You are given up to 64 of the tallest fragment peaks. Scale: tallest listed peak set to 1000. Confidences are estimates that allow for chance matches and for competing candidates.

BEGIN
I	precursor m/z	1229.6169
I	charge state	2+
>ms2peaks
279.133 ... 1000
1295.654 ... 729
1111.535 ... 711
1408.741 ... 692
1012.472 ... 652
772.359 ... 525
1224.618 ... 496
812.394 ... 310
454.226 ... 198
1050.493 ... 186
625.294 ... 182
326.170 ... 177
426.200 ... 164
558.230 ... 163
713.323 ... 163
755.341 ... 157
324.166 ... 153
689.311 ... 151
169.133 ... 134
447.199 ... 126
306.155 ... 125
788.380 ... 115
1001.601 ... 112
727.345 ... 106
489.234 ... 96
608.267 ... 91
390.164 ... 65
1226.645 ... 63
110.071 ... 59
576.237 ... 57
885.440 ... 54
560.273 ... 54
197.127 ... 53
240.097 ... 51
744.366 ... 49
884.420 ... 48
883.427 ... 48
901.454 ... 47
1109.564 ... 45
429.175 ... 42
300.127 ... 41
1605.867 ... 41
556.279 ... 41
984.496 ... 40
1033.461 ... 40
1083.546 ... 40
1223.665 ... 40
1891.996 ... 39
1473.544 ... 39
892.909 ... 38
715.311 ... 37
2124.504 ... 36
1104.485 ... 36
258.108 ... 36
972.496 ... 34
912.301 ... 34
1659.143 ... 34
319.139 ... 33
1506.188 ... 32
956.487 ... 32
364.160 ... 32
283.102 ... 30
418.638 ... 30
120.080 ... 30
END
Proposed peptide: SVHPYEVAEVIALPVEQGNFPY
Chance of being right: 99%
Other candidates: none
Monoisotopic mass: 2457.2216 Da; Precursor error: -1.0 ppm; Explained intensity: 75%; Bonds covered: 11 of 21; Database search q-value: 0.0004; Protein: Protein CutA (CUTA, O60888); Organism: Homo sapiens; Observed mass: 2457.219 Da; Peptide ends: one end was not made by the enzyme; Order taken from the database: S1-H3, P4-E6, P14-N19, P21-Y22
Assignments:
H immonium	110.071
F immonium	120.080
int PV-28	169.133
int PV	197.127
int EQ-18	240.097
int EQ	258.108
y2	279.133
int QGN	300.127
b3-18	306.155
int GNF	319.139
b3	324.166
int PVE	326.170
int PYE	390.164
y3	426.200
int QGNF	447.199
int PVEQ	454.226
int PYEV	489.234
int PVEQGN	625.294
int PYEVAE	689.311
b6	713.323
b7	812.394
b8	883.427
b9	1012.472
y9-17	1033.461
y9	1050.493
a10	1083.546
b10	1111.535
b11	1224.618
b12	1295.654
b13	1408.741

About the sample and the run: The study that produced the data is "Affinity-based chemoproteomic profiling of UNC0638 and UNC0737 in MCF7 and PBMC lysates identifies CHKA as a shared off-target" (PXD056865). Source organism: Homo sapiens. Conditions of this sample: strain: peripheral blood mononuclear cells; material: whole cell lysate; extract: affinity pull-down on immobilised UNC0965 (biotinylated UNC0638). Protease for the digest: trypsin. Acquisition instrument: Q Exactive. Where isotope peaks gave a fragment's charge, it was converted to its singly charged m/z.